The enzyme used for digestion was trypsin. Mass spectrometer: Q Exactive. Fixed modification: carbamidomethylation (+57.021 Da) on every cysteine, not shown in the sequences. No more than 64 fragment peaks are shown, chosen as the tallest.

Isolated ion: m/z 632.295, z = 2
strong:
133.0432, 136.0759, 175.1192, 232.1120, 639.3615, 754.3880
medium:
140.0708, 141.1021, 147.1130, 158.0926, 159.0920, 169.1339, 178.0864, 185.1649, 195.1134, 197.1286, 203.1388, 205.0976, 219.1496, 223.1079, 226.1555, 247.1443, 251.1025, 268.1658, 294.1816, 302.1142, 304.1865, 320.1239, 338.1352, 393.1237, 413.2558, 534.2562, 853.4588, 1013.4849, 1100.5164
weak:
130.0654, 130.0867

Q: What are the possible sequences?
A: YSCVDGFFLR
ID confidence: 0.99

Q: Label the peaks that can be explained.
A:
136.0759	imm Y
133.0432	imm C(cam)
639.3615	y5
175.1192	y1
754.3880	y6
223.1079	a2
393.1237	b3-H2O
853.4588	y7
1100.5164	y9
1013.4849	y8
320.1239	internal DGF
205.0976	internal GF
158.0926	y1-NH3
251.1025	b2

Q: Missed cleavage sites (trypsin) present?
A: No, none.

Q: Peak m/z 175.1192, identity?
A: mz=175.1192; ion=y1; description=the last residue (R), charge 1+